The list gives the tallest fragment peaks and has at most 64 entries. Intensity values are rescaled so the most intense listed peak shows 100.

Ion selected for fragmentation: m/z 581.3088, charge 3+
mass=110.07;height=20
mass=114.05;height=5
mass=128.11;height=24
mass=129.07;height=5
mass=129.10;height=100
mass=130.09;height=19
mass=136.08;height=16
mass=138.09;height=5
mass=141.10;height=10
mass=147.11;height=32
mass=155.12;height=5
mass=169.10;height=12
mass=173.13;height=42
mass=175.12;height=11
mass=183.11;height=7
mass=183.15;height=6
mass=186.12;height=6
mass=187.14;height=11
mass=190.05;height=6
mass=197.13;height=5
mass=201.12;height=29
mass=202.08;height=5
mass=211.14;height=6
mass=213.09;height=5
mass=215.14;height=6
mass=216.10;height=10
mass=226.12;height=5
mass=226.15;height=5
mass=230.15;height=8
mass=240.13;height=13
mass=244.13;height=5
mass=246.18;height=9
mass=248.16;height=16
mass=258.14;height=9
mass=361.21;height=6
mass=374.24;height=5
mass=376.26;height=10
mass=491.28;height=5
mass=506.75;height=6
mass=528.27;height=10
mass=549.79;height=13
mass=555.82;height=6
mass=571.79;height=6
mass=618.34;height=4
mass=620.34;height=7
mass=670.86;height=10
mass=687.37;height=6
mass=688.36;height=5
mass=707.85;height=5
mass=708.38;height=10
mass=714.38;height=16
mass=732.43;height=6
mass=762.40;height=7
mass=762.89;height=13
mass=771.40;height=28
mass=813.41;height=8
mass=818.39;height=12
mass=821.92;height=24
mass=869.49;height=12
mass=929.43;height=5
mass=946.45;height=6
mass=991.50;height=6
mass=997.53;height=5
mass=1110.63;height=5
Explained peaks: imm(H) = 110.07 | y1-H2O = 129.10 | y1-NH3 = 130.09 | y1 = 147.11 | a2 = 173.13 | b2-H2O = 183.11 | b2 = 201.12 | int NS = 202.08 | int TN = 216.10 | y2-H2O = 230.15 | int DK = 244.13 | y2 = 248.16 | y3 = 376.26 | y4 = 491.28 | y9^2 = 555.82 | y10^2 = 620.34 | y11^2 = 670.86 | y12^2 = 714.38 | y6 = 732.43 | y13-H2O^2 = 762.40 | y13-NH3^2 = 762.89 | y13^2 = 771.40 | y14-NH3^2 = 813.41 | y14^2 = 821.92 | y7 = 869.49 | y9 = 1110.63
Assignment: VTNSTELQHQLDKTK, probability 99%
Error: +2.3 ppm
Explained intensity: 60%
Bonds covered: 12 of 14
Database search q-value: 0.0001
Protein: Early endosome antigen 1 (EEA1, Q15075)
Position in protein: 473-487

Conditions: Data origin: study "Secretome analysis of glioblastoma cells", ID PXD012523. Taxon: Homo sapiens. The sample: strain: LN308 glioblastoma cell line; material: conditioned medium (secretome); medium: serum-free DMEM; extract: ethanol-precipitated proteins, tryptic digest. Peptides were generated by digestion with trypsin. Precursors were fragmented using HCD; instrument: Q Exactive.